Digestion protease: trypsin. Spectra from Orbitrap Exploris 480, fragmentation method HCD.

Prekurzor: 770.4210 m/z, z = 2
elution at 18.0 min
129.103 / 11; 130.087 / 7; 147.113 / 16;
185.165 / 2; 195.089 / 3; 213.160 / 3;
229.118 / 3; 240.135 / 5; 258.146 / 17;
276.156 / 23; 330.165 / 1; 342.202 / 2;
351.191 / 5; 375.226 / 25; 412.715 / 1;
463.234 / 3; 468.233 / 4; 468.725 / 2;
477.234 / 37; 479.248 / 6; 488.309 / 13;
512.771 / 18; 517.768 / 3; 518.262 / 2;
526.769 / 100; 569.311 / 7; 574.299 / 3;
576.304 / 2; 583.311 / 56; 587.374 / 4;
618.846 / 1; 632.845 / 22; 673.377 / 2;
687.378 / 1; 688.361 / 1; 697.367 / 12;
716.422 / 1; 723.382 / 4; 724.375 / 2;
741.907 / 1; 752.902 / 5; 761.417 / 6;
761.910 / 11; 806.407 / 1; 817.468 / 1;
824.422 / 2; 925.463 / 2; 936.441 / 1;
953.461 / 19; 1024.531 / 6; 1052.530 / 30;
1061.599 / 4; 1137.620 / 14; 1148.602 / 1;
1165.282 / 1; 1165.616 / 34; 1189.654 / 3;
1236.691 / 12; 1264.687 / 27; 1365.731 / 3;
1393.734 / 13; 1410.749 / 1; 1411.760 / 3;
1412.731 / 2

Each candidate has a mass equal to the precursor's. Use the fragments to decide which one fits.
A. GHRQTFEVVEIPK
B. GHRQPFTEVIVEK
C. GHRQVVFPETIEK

Candidate B, GHRQPFTEVIVEK.

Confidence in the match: confident
Peak annotations: y1-H2O at 129.103, y1-NH3 at 130.087, y1 at 147.113, internal VI-CO at 185.165, b2 at 195.089, internal VI at 213.160, internal EV at 229.118, y2-H2O at 258.146, y2 at 276.156, internal TEV at 330.165, internal EVI at 342.202, b3 at 351.191, y3 at 375.226, b7(2+) at 412.715, b8-H2O(2+) at 468.233, b8-NH3(2+) at 468.725, b8(2+) at 477.234, b4 at 479.248, y4 at 488.309, b9-H2O(2+) at 517.768, b9(2+) at 526.769, b5 at 576.304, b10(2+) at 583.311, y5 at 587.374, b11(2+) at 632.845, y11(2+) at 673.377, internal PFTEVI at 687.378, b12-H2O(2+) at 688.361, b12(2+) at 697.367, y6 at 716.422, y12(2+) at 741.907, precursor-H2O(2+) at 761.417, precursor-NH3(2+) at 761.910, b7-H2O at 806.407, y7 at 817.468, b7 at 824.422, a8 at 925.463, b8-NH3 at 936.441, b8 at 953.461, a9 at 1024.531, b9 at 1052.530, y9 at 1061.599, a10 at 1137.620, b10 at 1165.616, y10 at 1189.654, a11 at 1236.691, b11 at 1264.687, a12 at 1365.731, b12 at 1393.734